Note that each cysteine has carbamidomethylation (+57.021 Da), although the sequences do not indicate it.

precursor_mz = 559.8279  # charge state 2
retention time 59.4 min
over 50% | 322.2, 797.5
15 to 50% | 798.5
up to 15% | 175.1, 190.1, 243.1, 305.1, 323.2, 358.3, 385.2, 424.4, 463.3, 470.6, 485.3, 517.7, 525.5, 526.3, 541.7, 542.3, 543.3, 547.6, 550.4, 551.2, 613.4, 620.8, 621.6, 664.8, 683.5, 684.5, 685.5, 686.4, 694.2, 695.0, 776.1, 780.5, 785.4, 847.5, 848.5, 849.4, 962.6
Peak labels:
y1 +R	175.1
y2 +F	322.2
b6	797.5
y2-NH3	305.1
b6 M+1	798.5
Sequence: RWILLDFR - firm, 99%
PTMs: none | Elemental formula: C54H83N15O11 | Calculated monoisotopic mass: 1117.6396 Da | Mass error: +1.4 ppm | Matched intensity: 71% | Cleavages seen: 2 of 7 | Residues the ladder does not order: R1-D6

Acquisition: The biological material was derived from Cutibacterium granulosum DSM 20700. Protein cleavage by trypsin. How were the spectra acquired? On Orbitrap Fusion Lumos, using CID. Fragment m/z values are accurate only to about 0.5.